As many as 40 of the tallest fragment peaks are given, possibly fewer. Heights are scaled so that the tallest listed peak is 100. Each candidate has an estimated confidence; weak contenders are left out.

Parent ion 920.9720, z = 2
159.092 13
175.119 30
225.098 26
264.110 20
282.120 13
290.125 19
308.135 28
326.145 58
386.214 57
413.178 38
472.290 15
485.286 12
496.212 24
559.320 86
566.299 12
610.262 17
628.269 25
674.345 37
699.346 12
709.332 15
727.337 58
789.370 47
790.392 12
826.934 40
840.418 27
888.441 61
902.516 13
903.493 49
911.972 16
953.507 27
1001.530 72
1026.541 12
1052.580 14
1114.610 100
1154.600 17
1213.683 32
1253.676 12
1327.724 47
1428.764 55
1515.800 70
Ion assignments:
- y1 +R, 175.12
- y4 +PTV, 472.29
- y5 +S, 559.32
- y6 +D, 674.35
- y7 +D, 789.37
- y8 +V, 888.44
- y9 +L, 1001.53
- y10 +L, 1114.61
- y11 +V, 1213.68
- y12 +N, 1327.72
- y13 +T, 1428.76
- y14 +S, 1515.80
- y15^2+ +H, 826.93
- b3 +STH, 326.15
- b4 +S, 413.18
- b6 +TN, 628.27
- b7 +V, 727.34
- b8 +L, 840.42
- b9 +L, 953.51
- b10 +V, 1052.58
- b3-H2O, 308.14
- b5-H2O, 496.21
- b6-H2O, 610.26
- b7-H2O, 709.33
- a7, 699.35
- parent-H2O^2+, 911.97
- internal-HS, 225.10
Proposed sequence: STHSTNVLLVDDSPTVR [0.99]
Modifications: none
Molecular formula: C77H129N23O29
Backbone bonds with an ion: 13 of 16
Protein: Chemotaxis protein CheY (MXAN_6033, Q1CZK5)
Position in protein: 2-18
Organism: Myxococcus xanthus
Observed mass: 1839.929 Da
Residues the ladder does not order: S1-T2, P14-V16

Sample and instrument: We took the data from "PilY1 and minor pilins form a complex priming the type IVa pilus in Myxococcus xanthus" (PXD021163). The biological source of the sample is Myxococcus xanthus DK 1622. Cells lysed in 2% SLS at 95 °C, reduced (TCEP), alkylated (iodoacetamide), acetone precipitated, trypsin digested, C18 desalted; nanoLC C18 120 min gradient on Q Exactive Plus, data-dependent MS/MS, label-free quantification (iBAQ). Experimental condition: strain: DK1622 derivative. The digest was prepared with trypsin.